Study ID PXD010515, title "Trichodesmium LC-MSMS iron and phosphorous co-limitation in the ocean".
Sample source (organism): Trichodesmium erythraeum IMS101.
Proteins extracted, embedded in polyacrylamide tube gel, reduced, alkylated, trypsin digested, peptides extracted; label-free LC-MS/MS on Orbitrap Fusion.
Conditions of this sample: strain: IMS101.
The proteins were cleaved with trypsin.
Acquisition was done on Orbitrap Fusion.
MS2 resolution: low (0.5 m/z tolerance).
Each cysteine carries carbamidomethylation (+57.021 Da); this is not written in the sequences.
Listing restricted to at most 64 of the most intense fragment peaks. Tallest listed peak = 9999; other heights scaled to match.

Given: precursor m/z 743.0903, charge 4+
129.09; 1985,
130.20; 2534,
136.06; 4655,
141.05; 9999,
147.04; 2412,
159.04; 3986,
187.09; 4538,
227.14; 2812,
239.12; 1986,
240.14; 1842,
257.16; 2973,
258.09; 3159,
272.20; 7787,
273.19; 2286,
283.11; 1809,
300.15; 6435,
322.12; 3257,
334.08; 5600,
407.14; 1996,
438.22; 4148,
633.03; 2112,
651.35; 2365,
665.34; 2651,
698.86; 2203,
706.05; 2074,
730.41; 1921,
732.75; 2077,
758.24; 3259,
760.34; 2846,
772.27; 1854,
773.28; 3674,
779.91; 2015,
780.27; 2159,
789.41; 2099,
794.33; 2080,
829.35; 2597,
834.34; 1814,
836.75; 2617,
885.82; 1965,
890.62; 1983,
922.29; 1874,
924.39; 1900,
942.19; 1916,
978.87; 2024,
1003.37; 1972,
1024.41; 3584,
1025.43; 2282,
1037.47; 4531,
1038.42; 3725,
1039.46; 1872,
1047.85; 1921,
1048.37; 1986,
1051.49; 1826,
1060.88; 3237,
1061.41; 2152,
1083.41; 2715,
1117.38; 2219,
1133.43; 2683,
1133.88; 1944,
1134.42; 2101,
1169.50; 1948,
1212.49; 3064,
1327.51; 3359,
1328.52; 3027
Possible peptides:
* IWYGIATAHDFETHDGMTEENLYQK | 99%
Modifications: none | Intensity explained: 41% | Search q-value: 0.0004
What each peak is: 147.04 = y1+ +K | 438.22 = y3+ +YQ | 665.34 = y5+ +NL | 794.33 = y6+ +E | 1024.41 = y8+ +TE | 1212.49 = y10+ +GM | 1327.51 = y11+ +D | 732.75 = y12++ +H | 978.87 = y16++ | 1047.85 = y17++ +H | 698.86 = y17+++ | 1083.41 = y18++ +A | 1133.43 = y19++ +T | 1169.50 = y20++ +A | 779.91 = y20+++ | 300.15 = b2+ +IW | 129.09 = y1-H2O+ | 257.16 = y2-H2O+ | 258.09 = y2-NH3+ | 272.20 = a2+ | 136.06 = immonium Y | 159.04 = immonium W | 1025.43 = y8+ isotope | 1328.52 = y11+ isotope